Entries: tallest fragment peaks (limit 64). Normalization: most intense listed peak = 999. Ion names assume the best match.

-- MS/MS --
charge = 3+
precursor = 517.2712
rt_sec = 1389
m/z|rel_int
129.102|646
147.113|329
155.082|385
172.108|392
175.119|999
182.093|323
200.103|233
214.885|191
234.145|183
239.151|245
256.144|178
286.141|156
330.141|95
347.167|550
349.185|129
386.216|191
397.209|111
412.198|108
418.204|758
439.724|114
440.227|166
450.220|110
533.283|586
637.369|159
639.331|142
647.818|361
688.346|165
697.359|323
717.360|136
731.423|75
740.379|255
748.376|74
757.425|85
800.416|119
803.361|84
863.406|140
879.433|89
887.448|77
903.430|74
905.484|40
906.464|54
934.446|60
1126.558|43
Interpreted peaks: 175.12 (y1 +R); 386.22 (y3 +PN); 647.82 (y10(2+)); 533.28 (b4); 688.35 (b11(2+)); 639.33 (y5-NH3); 740.38 (y6-NH3); 717.36 (y11-NH3(2+)); 239.15 (b2-NH3)
Possible identities:
- VRYNPYTNRPNR	90%
Mods: none | Theoretical neutral mass: 1548.7910 Da | Backbone bonds with an ion: 4 of 11 | Species: Mus musculus | Order not fixed by the main ion series: V1-R2, Y3-N4, P5-R9, P10-N11

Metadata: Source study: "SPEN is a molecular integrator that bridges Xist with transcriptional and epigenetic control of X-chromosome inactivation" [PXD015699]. The origin of the sample is Mus musculus. Experimental condition: material: nuclear extract; extract: GFP-trap immunoprecipitate. The protein sample was treated with trypsin for digestion. Recorded with HCD fragmentation (instrument: Q Exactive HF-X).